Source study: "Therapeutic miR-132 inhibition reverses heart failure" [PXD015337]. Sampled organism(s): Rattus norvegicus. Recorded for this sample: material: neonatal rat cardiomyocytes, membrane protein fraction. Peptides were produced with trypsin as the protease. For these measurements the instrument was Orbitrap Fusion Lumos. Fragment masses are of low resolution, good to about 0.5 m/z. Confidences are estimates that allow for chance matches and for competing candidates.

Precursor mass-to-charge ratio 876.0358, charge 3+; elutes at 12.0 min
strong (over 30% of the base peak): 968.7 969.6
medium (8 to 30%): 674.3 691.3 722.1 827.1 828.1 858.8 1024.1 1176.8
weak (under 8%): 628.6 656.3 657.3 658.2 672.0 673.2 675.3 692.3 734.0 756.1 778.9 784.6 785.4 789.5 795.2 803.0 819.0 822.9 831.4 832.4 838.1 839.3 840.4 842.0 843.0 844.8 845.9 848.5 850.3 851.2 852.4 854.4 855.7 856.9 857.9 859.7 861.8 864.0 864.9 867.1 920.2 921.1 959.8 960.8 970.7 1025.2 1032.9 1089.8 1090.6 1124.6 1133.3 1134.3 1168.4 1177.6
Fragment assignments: 968.7 -> y19++, 1176.8 -> y23++, 691.3 -> b6+, 674.3 -> b6-NH3+, 675.3 -> b6-NH3+ isotope, 692.3 -> b6+ isotope
Suggested sequence: C[Carbamidomethyl]NSSNQPPSSGPASSTSC[Carbamidomethyl]TGNTYHK (99%)
Calculated monoisotopic mass: 2625.0820 Da
Precursor mass error: +1.4 ppm
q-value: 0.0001
Order not shown by the fragments: C1-N2, S3-Q6, P7-K25